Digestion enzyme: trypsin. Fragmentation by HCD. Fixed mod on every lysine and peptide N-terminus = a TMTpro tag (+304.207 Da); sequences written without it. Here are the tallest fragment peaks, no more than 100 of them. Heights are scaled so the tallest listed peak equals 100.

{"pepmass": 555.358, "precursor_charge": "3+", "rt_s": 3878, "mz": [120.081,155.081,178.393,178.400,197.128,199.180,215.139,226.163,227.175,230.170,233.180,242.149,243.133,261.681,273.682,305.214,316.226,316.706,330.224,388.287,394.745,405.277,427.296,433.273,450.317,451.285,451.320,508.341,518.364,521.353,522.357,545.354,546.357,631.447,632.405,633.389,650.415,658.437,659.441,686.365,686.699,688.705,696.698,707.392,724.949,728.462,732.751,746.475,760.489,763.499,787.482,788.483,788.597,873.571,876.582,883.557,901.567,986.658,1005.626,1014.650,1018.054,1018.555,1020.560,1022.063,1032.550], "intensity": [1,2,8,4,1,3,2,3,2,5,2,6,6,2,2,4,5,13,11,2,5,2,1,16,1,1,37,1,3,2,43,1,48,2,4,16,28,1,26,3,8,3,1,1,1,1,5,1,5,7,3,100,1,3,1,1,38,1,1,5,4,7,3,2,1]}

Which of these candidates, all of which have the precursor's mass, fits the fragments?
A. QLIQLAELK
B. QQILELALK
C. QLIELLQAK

Option C. A count of matched b and y ions gives 6 for A, 3 for B and 14 for C.

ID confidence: 99%
Annotated peaks: internal-LI-CO = 199.180, internal-IE-CO = 215.139, y1²⁺ = 226.163, internal-LI = 227.175, internal-LQ = 242.149, internal-IE = 243.133, y2²⁺ = 261.681, whole tag = 305.214, a1 = 405.277, b1 = 433.273, y1 = 451.320, a2 = 518.364, y2 = 522.357, b2 = 546.357, a3 = 631.447, y3-H2O = 632.405, y3-NH3 = 633.389, y3 = 650.415, b3 = 659.441, y4-NH3 = 746.475, a4 = 760.489, y4 = 763.499, b4 = 788.483, a5 = 873.571, y5 = 876.582, b5-H2O = 883.557, b5 = 901.567, a6 = 986.658, y6 = 1005.626, b6 = 1014.650